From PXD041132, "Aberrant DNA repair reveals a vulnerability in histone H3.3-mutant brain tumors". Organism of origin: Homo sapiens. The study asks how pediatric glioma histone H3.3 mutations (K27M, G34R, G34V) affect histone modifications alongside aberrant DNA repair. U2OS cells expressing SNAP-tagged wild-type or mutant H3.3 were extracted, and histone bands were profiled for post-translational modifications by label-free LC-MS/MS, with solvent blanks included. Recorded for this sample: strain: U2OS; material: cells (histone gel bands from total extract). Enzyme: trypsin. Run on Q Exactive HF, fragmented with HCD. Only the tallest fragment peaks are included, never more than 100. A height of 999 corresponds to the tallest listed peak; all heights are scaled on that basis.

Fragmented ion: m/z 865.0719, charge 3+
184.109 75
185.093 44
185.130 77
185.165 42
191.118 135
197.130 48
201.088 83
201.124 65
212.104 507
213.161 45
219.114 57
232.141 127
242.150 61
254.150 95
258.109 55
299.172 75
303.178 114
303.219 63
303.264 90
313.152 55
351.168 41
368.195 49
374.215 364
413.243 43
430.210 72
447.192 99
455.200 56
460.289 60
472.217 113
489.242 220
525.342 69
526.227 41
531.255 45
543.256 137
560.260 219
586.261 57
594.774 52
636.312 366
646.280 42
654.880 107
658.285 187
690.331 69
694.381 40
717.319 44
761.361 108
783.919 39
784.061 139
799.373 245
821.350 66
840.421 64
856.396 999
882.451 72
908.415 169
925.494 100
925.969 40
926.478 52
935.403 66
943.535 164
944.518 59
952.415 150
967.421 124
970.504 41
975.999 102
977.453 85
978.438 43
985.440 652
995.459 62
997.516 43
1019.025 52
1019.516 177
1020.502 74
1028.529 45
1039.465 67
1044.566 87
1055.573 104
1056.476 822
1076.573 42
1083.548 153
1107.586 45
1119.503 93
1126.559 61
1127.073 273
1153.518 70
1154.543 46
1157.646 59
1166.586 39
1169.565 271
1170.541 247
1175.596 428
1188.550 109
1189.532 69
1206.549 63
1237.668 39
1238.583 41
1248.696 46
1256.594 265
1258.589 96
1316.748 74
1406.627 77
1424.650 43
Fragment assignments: y2 at 232.141 | y3 at 303.178 | y4 at 374.215 | y5 at 489.242 | y6 at 636.312 | y7 at 799.373 | y8 at 856.396 | y9 at 985.440 | y10 at 1056.476 | y11 at 1169.565 | y12 at 1256.594 | b2 at 219.114 | b4 at 430.210 | b6 at 690.331 | b7 at 761.361 | b12 at 1424.650 | y5-NH3 at 472.217 | y9-H2O at 967.421 | y12-H2O at 1238.583 | y16-NH3++ at 908.415 | a2 at 191.118 | int(PN-CO) at 184.109 | int(LA) at 185.130 | int(AE) at 201.088 | int(SL) at 201.124 | int(PN) at 212.104 | int(AEG) at 258.109 | int(NK[+56.0262]) at 299.172 | int(PYAD) at 447.192 | int(PNPYA) at 543.256 | int(PNPYAD) at 658.285
Sequence: AFPNPYADYNK[+56.0262]SLAEGYFDAAGR
Chance of being right: 90%
Alternative assignments: none found
Modified residues: propionylation on K11 | Molecular formula: C119H165N29O37 | Mass error: +0.7 ppm | Bond coverage: 15 of 22 | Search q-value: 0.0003 | From protein: Glutathione S-transferase LANCL1 (LANCL1, O43813) | Species: Homo sapiens | Observed mass: 2592.194 Da